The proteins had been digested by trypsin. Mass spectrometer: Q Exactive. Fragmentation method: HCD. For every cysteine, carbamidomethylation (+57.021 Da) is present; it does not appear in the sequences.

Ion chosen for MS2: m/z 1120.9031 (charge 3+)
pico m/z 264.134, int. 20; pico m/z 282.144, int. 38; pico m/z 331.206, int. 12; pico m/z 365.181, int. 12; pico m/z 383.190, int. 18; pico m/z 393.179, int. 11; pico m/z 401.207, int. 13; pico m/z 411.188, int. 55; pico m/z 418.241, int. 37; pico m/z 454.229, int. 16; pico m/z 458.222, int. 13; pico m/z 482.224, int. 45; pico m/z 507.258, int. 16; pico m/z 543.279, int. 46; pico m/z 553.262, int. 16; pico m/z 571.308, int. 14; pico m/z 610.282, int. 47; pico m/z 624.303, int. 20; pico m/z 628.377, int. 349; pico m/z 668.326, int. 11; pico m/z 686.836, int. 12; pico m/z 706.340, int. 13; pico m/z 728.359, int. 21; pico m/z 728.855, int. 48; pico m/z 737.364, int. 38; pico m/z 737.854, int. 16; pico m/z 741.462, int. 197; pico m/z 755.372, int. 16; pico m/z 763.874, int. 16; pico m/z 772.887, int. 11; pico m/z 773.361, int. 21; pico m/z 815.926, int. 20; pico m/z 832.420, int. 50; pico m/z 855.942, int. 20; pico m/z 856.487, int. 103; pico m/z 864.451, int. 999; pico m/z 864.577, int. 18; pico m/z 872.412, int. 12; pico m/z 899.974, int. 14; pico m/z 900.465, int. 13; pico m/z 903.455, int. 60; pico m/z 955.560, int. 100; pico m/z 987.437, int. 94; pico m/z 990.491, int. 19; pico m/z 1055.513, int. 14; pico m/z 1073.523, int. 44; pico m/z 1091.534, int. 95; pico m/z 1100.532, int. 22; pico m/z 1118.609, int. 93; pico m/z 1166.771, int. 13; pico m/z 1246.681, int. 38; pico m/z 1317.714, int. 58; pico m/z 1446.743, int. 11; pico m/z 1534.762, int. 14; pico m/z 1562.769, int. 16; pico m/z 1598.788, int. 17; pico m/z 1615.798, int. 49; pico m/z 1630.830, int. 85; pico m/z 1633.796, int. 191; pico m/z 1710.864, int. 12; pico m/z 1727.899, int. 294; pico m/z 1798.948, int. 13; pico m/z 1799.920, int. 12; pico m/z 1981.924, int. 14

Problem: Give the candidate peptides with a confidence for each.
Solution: KDDVLNFASTPTTTAAPPSEAQYVDIPISGVR (confidence 99%)

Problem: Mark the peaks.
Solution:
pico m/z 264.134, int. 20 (PPS-H2O internal); pico m/z 282.144, int. 38 (PPS internal); pico m/z 331.206, int. 12 (y3); pico m/z 365.181, int. 12 (?); pico m/z 383.190, int. 18 (?); pico m/z 393.179, int. 11 (?); pico m/z 401.207, int. 13 (?); pico m/z 411.188, int. 55 (PPSE internal); pico m/z 418.241, int. 37 (y4); pico m/z 454.229, int. 16 (?); pico m/z 458.222, int. 13 (b4); pico m/z 482.224, int. 45 (PPSEA internal); pico m/z 507.258, int. 16 (?); pico m/z 543.279, int. 46 (PTTTAA internal); pico m/z 553.262, int. 16 (?); pico m/z 571.308, int. 14 (b5); pico m/z 610.282, int. 47 (PPSEAQ internal); pico m/z 624.303, int. 20 (?); pico m/z 628.377, int. 349 (y6); pico m/z 668.326, int. 11 (b6-NH3); pico m/z 686.836, int. 12 (b13-H2O 2+); pico m/z 706.340, int. 13 (?); pico m/z 728.359, int. 21 (?); pico m/z 728.855, int. 48 (?); pico m/z 737.364, int. 38 (b14-H2O 2+); pico m/z 737.854, int. 16 (b14-NH3 2+); pico m/z 741.462, int. 197 (y7); pico m/z 755.372, int. 16 (?); pico m/z 763.874, int. 16 (?); pico m/z 772.887, int. 11 (b15-H2O 2+); pico m/z 773.361, int. 21 (?); pico m/z 815.926, int. 20 (y15 2+); pico m/z 832.420, int. 50 (b7); pico m/z 855.942, int. 20 (y16-NH3 2+); pico m/z 856.487, int. 103 (y8); pico m/z 864.451, int. 999 (y16 2+); pico m/z 864.577, int. 18 (?); pico m/z 872.412, int. 12 (?); pico m/z 899.974, int. 14 (y17 2+); pico m/z 900.465, int. 13 (?); pico m/z 903.455, int. 60 (b8); pico m/z 955.560, int. 100 (y9); pico m/z 987.437, int. 94 (?); pico m/z 990.491, int. 19 (b9); pico m/z 1055.513, int. 14 (?); pico m/z 1073.523, int. 44 (b10-H2O); pico m/z 1091.534, int. 95 (b10); pico m/z 1100.532, int. 22 (?); pico m/z 1118.609, int. 93 (y10); pico m/z 1166.771, int. 13 (?); pico m/z 1246.681, int. 38 (y11); pico m/z 1317.714, int. 58 (y12); pico m/z 1446.743, int. 11 (y13); pico m/z 1534.762, int. 14 (?); pico m/z 1562.769, int. 16 (b15); pico m/z 1598.788, int. 17 (?); pico m/z 1615.798, int. 49 (b16-H2O); pico m/z 1630.830, int. 85 (y15); pico m/z 1633.796, int. 191 (b16); pico m/z 1710.864, int. 12 (y16-NH3); pico m/z 1727.899, int. 294 (y16); pico m/z 1798.948, int. 13 (y17); pico m/z 1799.920, int. 12 (?); pico m/z 1981.924, int. 14 (?)

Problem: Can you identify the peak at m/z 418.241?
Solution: The peak at m/z 418.241 belongs to y4, i.e. the last 4 residues (SGVR), charge 1+.

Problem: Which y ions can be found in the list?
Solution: y3, y4, y6, y7, y8, y9, y10, y11, y12, y13, y15, y16 and y17.